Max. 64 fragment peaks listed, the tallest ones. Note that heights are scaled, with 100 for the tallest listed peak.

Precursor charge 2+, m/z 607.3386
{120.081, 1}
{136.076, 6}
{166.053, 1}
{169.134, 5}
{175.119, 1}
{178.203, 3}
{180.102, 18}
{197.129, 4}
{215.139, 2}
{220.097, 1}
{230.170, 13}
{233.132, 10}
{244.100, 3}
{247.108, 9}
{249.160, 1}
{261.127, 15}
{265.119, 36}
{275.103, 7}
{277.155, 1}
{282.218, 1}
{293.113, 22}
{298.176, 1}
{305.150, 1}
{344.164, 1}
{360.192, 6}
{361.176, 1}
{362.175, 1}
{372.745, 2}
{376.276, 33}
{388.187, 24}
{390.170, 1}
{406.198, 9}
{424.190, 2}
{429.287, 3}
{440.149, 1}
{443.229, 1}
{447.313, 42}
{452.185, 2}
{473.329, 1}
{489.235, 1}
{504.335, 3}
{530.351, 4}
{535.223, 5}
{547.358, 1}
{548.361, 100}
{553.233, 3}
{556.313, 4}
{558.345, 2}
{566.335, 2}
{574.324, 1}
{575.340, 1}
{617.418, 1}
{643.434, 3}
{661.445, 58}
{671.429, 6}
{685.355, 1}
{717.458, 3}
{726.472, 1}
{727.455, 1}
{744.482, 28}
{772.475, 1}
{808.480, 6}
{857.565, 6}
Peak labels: {"376.276": "y1", "447.313": "y2", "548.361": "y3", "661.445": "y4", "808.480": "y5", "293.113": "b2", "406.198": "b3", "553.233": "b4", "530.351": "y3-H2O", "643.434": "y4-H2O", "744.482": "y5-CH4SO", "857.565": "y6-CH4SO", "275.103": "b2-H2O", "388.187": "b3-H2O", "489.235": "b4-CH4SO", "535.223": "b4-H2O", "265.119": "a2", "575.340": "parent-CH4SO^2", "197.129": "internal-IT-H2O", "215.139": "internal-IT", "233.132": "internal-LM(ox)-CO", "249.160": "internal-YL-CO", "261.127": "internal-LM(ox)", "277.155": "internal-YL", "344.164": "internal-M(ox)IT-H2O", "362.175": "internal-M(ox)IT", "424.190": "internal-YLM(ox)", "136.076": "Imm-Y", "230.170": "tag ion"}
Ranked matches:
- EYLM(ox)ITAK(tmt) [99%]
PTMs: oxidation on M4 and a TMT 6/10/11-plex tag on K8 | Monoisotopic mass: 1212.6627 Da | Precursor mass error: -0.0 ppm | Matched intensity: 83% | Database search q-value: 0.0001 | Protein: Hydroxylysine kinase (Hykk, Q5U5V2) | Protein positions: 335-342 | Taxon: Mus musculus | Neutral mass: 1212.663 Da | Stretches of unproven order: E1-Y2

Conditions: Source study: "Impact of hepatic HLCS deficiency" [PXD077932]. Sample origin: Mus musculus. Sample details: run type: fraction series; material: liver; genotype: Hlcs floxed; time: 24 h fasted; tmt mix: eGFP-injected control and iCre-injected Hlcs liver knockout; fraction: 16. Proteins were cut into peptides with trypsin. Peptides were fragmented with HCD and the spectra were recorded on Orbitrap Fusion Lumos.